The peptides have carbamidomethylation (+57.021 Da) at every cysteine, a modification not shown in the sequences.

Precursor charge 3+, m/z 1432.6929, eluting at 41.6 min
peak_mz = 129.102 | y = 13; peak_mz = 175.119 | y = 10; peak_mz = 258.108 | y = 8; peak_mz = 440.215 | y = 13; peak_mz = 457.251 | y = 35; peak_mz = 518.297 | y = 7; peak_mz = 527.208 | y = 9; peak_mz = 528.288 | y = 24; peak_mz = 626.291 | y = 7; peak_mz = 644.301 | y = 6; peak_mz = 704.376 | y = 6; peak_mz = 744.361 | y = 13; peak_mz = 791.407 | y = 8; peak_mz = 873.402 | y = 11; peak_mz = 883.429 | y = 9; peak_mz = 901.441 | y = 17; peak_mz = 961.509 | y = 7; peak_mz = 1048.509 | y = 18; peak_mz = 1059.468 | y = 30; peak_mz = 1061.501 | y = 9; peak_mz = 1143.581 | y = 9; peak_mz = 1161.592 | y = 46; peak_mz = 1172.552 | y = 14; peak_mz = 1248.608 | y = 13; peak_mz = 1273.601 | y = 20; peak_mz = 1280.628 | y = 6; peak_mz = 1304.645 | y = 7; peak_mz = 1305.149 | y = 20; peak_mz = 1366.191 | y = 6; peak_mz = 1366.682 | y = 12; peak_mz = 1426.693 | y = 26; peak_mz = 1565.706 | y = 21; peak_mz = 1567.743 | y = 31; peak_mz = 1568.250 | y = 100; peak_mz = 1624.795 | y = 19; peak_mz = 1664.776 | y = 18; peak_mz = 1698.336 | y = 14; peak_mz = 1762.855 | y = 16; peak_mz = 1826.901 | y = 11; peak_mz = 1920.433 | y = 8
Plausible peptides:
1) EAGLSWKEFLPEGQDIGAFVAEQ(+0.98)KVEYTLGEESEAPGQR - 80%
2) EAGLSWKEFLPEGQ(+0.98)DIGAFVAEQKVEYTLGEESEAPGQR - 10%
Species: Homo sapiens
Fragment assignments, assuming the first:
peak_mz = 129.102 | y = 13 | assignment = none; peak_mz = 175.119 | y = 10 | assignment = y1; peak_mz = 258.108 | y = 8 | assignment = b3; peak_mz = 440.215 | y = 13 | assignment = b5-H2O; peak_mz = 457.251 | y = 35 | assignment = y4; peak_mz = 518.297 | y = 7 | assignment = int(KEFL); peak_mz = 527.208 | y = 9 | assignment = int(PEGQD); peak_mz = 528.288 | y = 24 | assignment = y5; peak_mz = 626.291 | y = 7 | assignment = b6-H2O; peak_mz = 644.301 | y = 6 | assignment = b6; peak_mz = 704.376 | y = 6 | assignment = none; peak_mz = 744.361 | y = 13 | assignment = y7; peak_mz = 791.407 | y = 8 | assignment = none; peak_mz = 873.402 | y = 11 | assignment = y8; peak_mz = 883.429 | y = 9 | assignment = b8-H2O; peak_mz = 901.441 | y = 17 | assignment = b8; peak_mz = 961.509 | y = 7 | assignment = none; peak_mz = 1048.509 | y = 18 | assignment = b9; peak_mz = 1059.468 | y = 30 | assignment = y10; peak_mz = 1061.501 | y = 9 | assignment = y19++; peak_mz = 1143.581 | y = 9 | assignment = b10-H2O; peak_mz = 1161.592 | y = 46 | assignment = b10; peak_mz = 1172.552 | y = 14 | assignment = y11; peak_mz = 1248.608 | y = 13 | assignment = y23++; peak_mz = 1273.601 | y = 20 | assignment = y12; peak_mz = 1280.628 | y = 6 | assignment = none; peak_mz = 1304.645 | y = 7 | assignment = none; peak_mz = 1305.149 | y = 20 | assignment = y24++; peak_mz = 1366.191 | y = 6 | assignment = b25++; peak_mz = 1366.682 | y = 12 | assignment = b25++ M+1; peak_mz = 1426.693 | y = 26 | assignment = y26++; peak_mz = 1565.706 | y = 21 | assignment = y14; peak_mz = 1567.743 | y = 31 | assignment = none; peak_mz = 1568.250 | y = 100 | assignment = y29++; peak_mz = 1624.795 | y = 19 | assignment = y30++; peak_mz = 1664.776 | y = 18 | assignment = y15; peak_mz = 1698.336 | y = 14 | assignment = y31++; peak_mz = 1762.855 | y = 16 | assignment = y32++; peak_mz = 1826.901 | y = 11 | assignment = y33++; peak_mz = 1920.433 | y = 8 | assignment = b35++

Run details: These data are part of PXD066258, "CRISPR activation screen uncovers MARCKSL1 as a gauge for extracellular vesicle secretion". Source organism: Homo sapiens. The digesting enzyme was trypsin. The fragmentation method was HCD.